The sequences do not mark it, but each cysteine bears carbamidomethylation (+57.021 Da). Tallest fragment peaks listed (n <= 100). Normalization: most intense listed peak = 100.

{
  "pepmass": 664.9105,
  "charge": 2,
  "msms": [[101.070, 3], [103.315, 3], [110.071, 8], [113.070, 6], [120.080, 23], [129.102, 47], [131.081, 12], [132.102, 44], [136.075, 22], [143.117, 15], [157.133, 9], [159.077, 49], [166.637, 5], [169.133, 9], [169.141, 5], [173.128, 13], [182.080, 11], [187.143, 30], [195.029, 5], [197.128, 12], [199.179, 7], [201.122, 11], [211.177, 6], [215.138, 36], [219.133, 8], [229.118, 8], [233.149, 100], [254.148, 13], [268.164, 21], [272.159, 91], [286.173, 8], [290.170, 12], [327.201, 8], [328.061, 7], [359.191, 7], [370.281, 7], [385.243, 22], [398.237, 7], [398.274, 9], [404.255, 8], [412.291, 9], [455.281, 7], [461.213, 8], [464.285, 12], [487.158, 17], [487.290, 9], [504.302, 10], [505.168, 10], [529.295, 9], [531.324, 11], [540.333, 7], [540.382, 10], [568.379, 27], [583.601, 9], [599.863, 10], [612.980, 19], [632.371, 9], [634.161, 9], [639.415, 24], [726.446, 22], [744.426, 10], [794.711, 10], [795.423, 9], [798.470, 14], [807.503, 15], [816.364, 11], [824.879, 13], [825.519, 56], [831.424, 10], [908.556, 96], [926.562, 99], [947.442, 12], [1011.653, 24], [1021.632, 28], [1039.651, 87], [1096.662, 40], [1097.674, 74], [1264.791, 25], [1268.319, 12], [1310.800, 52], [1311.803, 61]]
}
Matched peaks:
233.149: y2
926.562: b10
908.556: b10-H2O
272.159: y3-H2O
1039.651: b11
825.519: b9
159.077: int AS
132.102: y1
1096.662: b12
215.138: y2-H2O
1021.632: b11-H2O
568.379: b6
639.415: b7
1011.653: a11
385.243: y4-H2O
726.446: b8
807.503: b9-H2O
173.128: int VT-CO
290.170: y3
131.081: int AS-CO
201.122: int VT
540.382: a6
504.302: y5
398.274: b4
327.201: int LGVG
404.255: b9-H2O++
359.191: int ASVT
540.333: b12-NH3++
370.281: a4
Top hit: KLGVGIASVTLGTL, firm, 99%
Modified residues: none
Molecular formula: C60H109N15O18
Calculated monoisotopic mass: 1327.8075 Da
Precursor error: -0.8 ppm
Backbone bonds with an ion: 9 of 13
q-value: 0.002
Residues whose order the peaks leave open: K1-V4, G5-I6

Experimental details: The sample: organism: Homo sapiens infected with Mycobacterium bovis BCG; strain: THP-1; material: macrophage-like cells (PMA-differentiated); treatment: infection with BCG-GFP; extract: HLA class I-bound peptides (W6/32 immunoprecipitation); fraction: pooled odd HPLC fractions. Protease digestion: not performed. Source instrument: Orbitrap Fusion Lumos.